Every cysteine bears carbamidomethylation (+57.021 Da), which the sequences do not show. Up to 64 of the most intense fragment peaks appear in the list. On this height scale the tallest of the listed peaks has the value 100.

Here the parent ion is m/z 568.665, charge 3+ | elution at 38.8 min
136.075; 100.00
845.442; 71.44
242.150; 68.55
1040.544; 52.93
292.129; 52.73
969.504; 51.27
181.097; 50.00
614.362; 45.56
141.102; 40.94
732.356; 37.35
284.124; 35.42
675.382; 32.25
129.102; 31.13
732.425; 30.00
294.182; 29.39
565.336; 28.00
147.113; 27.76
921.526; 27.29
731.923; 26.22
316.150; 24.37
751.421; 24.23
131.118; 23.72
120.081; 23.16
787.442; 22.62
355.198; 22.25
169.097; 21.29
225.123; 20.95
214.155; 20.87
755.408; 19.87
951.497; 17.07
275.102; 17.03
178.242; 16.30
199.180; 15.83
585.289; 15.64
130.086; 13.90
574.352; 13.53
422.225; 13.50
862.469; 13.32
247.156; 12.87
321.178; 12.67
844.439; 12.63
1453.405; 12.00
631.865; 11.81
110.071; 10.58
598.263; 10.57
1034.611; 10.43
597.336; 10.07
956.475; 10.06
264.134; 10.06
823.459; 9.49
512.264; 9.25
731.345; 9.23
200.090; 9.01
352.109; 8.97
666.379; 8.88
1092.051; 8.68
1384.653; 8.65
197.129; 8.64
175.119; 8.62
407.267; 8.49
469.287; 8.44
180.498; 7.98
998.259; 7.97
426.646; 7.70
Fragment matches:
242.150 b2
614.362 y5
675.382 y12++
129.102 y1-H2O
732.425 y13++ isotope
147.113 y1
921.526 y8
731.923 y13++
316.150 internal-ISD
751.421 y6
787.442 y14-NH3++
225.123 b2-NH3
214.155 a2
130.086 y1-NH3
574.352 y10++
631.865 y11++
110.071 immonium H
1034.611 y9
597.336 y5-NH3
823.459 b8-NH3
666.379 y12-H2O++
Possible peptides:
#1 IQISDLLGIHPNKQK [high]
Calculated monoisotopic mass: 1702.9730 Da | Intensity explained: 34% | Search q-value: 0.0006 | Precursor neutral mass: 1702.973 Da | Order taken from the database: I1-Q2, G8-I9, P11-Q14

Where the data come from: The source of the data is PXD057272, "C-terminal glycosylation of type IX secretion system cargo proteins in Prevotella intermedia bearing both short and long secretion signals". Sample organism: Prevotella intermedia ATCC 25611 = DSM 20706. Experimental condition: strain: ATCC 25611; medium: brain-heart infusion and tryptic soy broth with hemin, vitamin K and cysteine; time: 24 h growth. Proteins were cut into peptides with trypsin. Note that the instrument was Orbitrap Fusion Lumos.